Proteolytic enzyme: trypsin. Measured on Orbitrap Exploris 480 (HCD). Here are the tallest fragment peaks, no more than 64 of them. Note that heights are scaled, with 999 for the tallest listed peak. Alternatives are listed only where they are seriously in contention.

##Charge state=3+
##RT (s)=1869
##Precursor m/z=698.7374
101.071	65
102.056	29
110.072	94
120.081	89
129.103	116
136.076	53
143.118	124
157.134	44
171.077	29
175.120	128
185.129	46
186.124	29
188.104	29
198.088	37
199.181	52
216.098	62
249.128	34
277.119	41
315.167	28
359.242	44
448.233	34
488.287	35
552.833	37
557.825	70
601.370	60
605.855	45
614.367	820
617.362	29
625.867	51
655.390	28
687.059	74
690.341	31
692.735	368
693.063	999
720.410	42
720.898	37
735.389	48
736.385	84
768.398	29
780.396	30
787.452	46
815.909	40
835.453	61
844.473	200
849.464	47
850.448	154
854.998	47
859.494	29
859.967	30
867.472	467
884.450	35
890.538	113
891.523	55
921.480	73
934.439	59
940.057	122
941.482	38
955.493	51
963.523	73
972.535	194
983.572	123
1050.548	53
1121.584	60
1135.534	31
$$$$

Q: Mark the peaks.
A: 175.120: y1, 359.242: y3, 488.287: y4, 601.370: y5, 787.452: y6, 844.473: y7, 972.535: y8, 557.825: y9^2, 614.367: y10^2, 720.410: y12^2, 854.998: y14^2, 940.057: y16^2, 983.572: y17^2, 216.098: b2, 315.167: b3, 655.390: b6, 867.472: b8, 625.867: b11^2, 955.493: y8-NH3, 605.855: y10-NH3^2, 198.088: b2-H2O, 849.464: b8-H2O, 850.448: b8-NH3, 963.523: b9-NH3, 552.833: b10-H2O^2, 617.362: b11-NH3^2, 859.967: b15-NH3^2, 101.071: a1, 188.104: a2, 692.735: precursor-H2O^3, 693.063: precursor-NH3^3, 157.134: internal AL-CO, 185.129: internal AL, 102.056: imm. E

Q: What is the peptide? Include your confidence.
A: QSVALRPDLK(+14.02)QGWLELAR (confidence 90%)

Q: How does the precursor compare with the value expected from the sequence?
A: The error is +7.5 ppm relative to the theoretical m/z of 698.7321.

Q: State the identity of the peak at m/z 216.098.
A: m/z 216.098, ion b2, the first 2 residues (QS), charge 1+.

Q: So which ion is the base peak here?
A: m/z: 693.063 | Ion: precursor-NH3^3 | Description: the whole peptide after loss of ammonia